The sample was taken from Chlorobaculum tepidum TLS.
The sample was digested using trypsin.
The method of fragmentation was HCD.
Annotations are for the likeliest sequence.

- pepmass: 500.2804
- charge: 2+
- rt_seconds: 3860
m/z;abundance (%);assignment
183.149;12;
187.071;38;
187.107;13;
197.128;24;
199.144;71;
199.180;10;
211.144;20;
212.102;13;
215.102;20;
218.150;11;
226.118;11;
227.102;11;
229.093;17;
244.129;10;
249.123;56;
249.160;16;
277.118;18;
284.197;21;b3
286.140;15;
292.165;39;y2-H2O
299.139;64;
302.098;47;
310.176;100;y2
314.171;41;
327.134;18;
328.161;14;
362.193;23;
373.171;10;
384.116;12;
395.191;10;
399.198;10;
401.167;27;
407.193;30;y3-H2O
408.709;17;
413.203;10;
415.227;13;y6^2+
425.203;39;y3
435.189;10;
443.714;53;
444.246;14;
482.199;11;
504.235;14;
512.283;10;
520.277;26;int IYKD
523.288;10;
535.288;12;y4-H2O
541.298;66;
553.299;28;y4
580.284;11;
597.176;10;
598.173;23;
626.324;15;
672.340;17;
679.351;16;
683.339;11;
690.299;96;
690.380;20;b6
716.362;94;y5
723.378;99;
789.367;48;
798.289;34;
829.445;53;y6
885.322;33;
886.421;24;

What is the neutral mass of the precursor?
From (m/z − 1.00728) × 2 we get 998.546 Da.

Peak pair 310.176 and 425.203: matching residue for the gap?
The residue mass of aspartate (D) is 115.027, which matches the gap of 115.027.

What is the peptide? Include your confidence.
GLIYKDYK [confident]

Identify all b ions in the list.
b3 and b6.